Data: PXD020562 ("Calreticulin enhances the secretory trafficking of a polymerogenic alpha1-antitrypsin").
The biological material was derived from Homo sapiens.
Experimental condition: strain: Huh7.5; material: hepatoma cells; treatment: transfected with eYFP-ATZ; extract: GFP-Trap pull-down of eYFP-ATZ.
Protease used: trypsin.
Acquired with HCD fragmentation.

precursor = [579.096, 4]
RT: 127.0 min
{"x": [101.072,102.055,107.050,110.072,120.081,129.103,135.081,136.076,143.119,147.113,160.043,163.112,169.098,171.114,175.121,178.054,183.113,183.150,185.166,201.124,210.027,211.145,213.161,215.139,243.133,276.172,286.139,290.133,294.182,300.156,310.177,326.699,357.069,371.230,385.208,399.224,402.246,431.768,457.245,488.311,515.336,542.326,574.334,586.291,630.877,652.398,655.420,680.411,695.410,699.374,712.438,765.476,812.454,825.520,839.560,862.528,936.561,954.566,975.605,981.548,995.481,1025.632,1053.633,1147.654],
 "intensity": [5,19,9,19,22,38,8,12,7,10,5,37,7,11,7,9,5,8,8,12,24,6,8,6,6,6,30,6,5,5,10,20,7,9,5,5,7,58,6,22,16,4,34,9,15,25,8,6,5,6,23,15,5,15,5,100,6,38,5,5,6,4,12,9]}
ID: KLAQTLGLEVLGDIPLHLNIR 99%
Chemical formula: C105H181N29O29; Neutral mass: 2312.355 Da; Residues the ladder does not order: K1-T5, G12-D13, N19-I20
Annotation: y7 862.528, y7^2 431.768, b9 954.566, y10^2 574.334, internal LGD 286.139, y5 652.398, b7 712.438, y8^2 488.311, y5^2 326.699, Imm-E 102.055, Imm-H 110.072, y4 515.336, y6 765.476, b8 825.520, y11^2 630.877, b10 1053.633, internal LG 171.114, y10 1147.654, internal IP-CO 183.150, internal VL 213.161, internal VL-CO 185.166, b6 655.420, internal LG-CO 143.119, y1 175.121, y3 402.246, internal LE 243.133, internal TL 215.139, internal IP 211.145, y12^2 680.411, b9-H2O 936.561, b7-NH3 695.410, y8 975.605, internal VLGD 385.208, Imm-Q 101.072, internal GLE 300.156, internal GLEV 399.224, b5 542.326, a10 1025.632